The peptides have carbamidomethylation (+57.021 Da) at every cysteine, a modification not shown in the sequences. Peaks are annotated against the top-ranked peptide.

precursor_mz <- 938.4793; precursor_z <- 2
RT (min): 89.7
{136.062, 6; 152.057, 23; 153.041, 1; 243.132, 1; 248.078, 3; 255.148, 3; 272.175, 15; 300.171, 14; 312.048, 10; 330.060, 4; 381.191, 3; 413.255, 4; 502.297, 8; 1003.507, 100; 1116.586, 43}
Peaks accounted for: 502.297 y4, 1003.507 y9, 1116.586 y10 +L, 300.171 b2 +WL, 413.255 b3 +L, 272.175 a2
Suggested sequence: WLLAEM[+15.9949]LGDLTDNQLK (0.90)
Modified residues: oxidation on M6; Molecular formula: C83H134N20O27S; Theoretical neutral mass: 1874.9448 Da; Bond coverage: 5 of 15; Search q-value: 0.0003; Protein match: Eukaryotic translation initiation factor 3 subunit K (Eif3k, Q9DBZ5); Species: Mus musculus

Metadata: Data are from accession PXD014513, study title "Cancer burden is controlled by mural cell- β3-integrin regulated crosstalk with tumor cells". The origin of the sample is Mus musculus. The study asks how beta3-integrin on mural cells (pericytes) controls paracrine crosstalk with tumor cells. Phosphoproteomes were compared between wild-type and beta3-integrin-null pericytes, and between B16F0 melanoma cells treated for 24 hours with conditioned medium from wild-type or beta3-integrin-null pericytes. Sample details: extract: TiO2 phosphopeptide enrichment. Proteins were digested with trypsin. Note that the instrument was Q Exactive Plus.